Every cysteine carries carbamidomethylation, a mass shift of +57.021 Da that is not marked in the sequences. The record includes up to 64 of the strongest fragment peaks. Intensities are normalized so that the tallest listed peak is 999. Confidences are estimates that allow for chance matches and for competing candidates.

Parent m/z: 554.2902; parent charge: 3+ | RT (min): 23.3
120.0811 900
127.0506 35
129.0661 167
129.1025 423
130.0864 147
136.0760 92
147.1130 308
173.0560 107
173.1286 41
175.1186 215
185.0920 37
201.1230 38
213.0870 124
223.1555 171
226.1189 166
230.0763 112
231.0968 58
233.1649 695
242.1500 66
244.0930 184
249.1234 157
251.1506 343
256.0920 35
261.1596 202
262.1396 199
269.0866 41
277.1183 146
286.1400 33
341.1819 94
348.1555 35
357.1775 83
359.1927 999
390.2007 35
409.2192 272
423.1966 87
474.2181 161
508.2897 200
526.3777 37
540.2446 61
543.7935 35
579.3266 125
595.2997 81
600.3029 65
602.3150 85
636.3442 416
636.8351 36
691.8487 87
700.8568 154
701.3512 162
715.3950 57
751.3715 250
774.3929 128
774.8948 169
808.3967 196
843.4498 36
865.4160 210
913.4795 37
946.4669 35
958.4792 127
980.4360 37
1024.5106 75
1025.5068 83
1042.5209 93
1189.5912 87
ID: IFEANKDQLKDPDK
Probability correct: 99%
Close rivals: -
Calculated mass: 1659.8468 Da
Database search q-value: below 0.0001
Source protein: Potassium binding protein Kbp (MXAN_5478, Q1D152)
Neutral mass: 1659.849 Da
Stretches of unproven order: A4-N5
Ions assigned:
120.0811 900 immonium F
127.0506 35 ?
129.0661 167 ?
129.1025 423 y1-H2O
130.0864 147 y1-NH3
136.0760 92 ?
147.1130 308 y1
173.0560 107 ?
173.1286 41 ?
175.1186 215 ?
185.0920 37 int(DP-CO)
201.1230 38 ?
213.0870 124 int(DP)
223.1555 171 ?
226.1189 166 ?
230.0763 112 ?
231.0968 58 ?
233.1649 695 a2
242.1500 66 int(QL)
244.0930 184 int(DQ)
249.1234 157 int(FE-CO)
251.1506 343 ?
256.0920 35 ?
261.1596 202 b2
262.1396 199 y2
269.0866 41 ?
277.1183 146 int(FE)
286.1400 33 ?
341.1819 94 y3-H2O
348.1555 35 int(FEA)
357.1775 83 int(DQL)
359.1927 999 y3
390.2007 35 b3
409.2192 272 ?
423.1966 87 ?
474.2181 161 y4
508.2897 200 ?
526.3777 37 ?
540.2446 61 ?
543.7935 35 y9^2
579.3266 125 ?
595.2997 81 ?
600.3029 65 ?
602.3150 85 y5
636.3442 416 y11^2
636.8351 36 ?
691.8487 87 b12-NH3^2
700.8568 154 y12^2
701.3512 162 ?
715.3950 57 y6
751.3715 250 ?
774.3929 128 y13^2
774.8948 169 y13^2+i
808.3967 196 ?
843.4498 36 y7
865.4160 210 ?
913.4795 37 ?
946.4669 35 b8
958.4792 127 y8
980.4360 37 ?
1024.5106 75 ?
1025.5068 83 ?
1042.5209 93 b9-NH3
1189.5912 87 ?

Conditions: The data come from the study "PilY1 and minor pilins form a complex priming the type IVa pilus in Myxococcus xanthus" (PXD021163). Species sampled: Myxococcus xanthus DK 1622. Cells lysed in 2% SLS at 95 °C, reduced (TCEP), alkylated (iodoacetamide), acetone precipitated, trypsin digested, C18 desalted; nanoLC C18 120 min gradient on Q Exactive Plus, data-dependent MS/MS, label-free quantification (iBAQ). Sample conditions: strain: DK1622 derivative. Proteins were proteolysed with trypsin.